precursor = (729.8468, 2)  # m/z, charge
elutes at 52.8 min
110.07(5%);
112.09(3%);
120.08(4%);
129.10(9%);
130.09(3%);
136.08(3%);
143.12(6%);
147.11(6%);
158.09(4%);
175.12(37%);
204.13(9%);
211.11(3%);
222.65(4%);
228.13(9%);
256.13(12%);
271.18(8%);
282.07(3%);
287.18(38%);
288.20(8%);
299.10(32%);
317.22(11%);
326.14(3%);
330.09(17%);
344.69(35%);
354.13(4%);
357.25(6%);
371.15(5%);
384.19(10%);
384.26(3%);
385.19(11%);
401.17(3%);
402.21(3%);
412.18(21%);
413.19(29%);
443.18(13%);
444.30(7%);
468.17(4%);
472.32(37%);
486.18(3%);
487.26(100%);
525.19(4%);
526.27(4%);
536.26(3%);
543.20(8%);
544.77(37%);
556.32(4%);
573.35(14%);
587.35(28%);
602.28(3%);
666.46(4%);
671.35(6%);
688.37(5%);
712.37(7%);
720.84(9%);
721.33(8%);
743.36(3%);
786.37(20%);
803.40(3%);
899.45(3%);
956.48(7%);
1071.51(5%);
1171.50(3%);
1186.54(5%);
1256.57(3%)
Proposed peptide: [Formyl]-NLDDGIDDERLR
Match probability: 0.85
Close rivals: something else 0.15
Mods: formylation on the N-terminus
Chemical formula: C58H95N19O25
Precursor mass error: +3.0 ppm
Cleavages seen: 10 of 11
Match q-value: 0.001
Identified fragments: 175.12: y1, 288.20: y2, 444.30: y3, 573.35: y4, 688.37: y5, 803.40: y6, 402.21: y6^2, 487.26: y8^2, 544.77: y9^2, 602.28: y10^2, 256.13: b2, 371.15: b3, 486.18: b4, 543.20: b5, 1171.50: b10, 158.09: y1-NH3, 271.18: y2-NH3, 556.32: y4-NH3, 671.35: y5-NH3, 786.37: y6-NH3, 899.45: y7-NH3, 956.48: y8-NH3, 1071.51: y9-NH3, 536.26: y9-NH3^2, 1186.54: y10-NH3, 354.13: b3-NH3, 468.17: b4-H2O, 525.19: b5-H2O, 228.13: a2, 720.84: parent-H2O^2, 721.33: parent-NH3^2, 401.17: int. LDDG, 112.09: R-NH3 immonium

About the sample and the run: The origin of the sample is Homo sapiens. Recorded for this sample: strain: VCaP; material: prostate cancer cell line. The sample was digested using trypsin. Setup: Q Exactive Plus, HCD.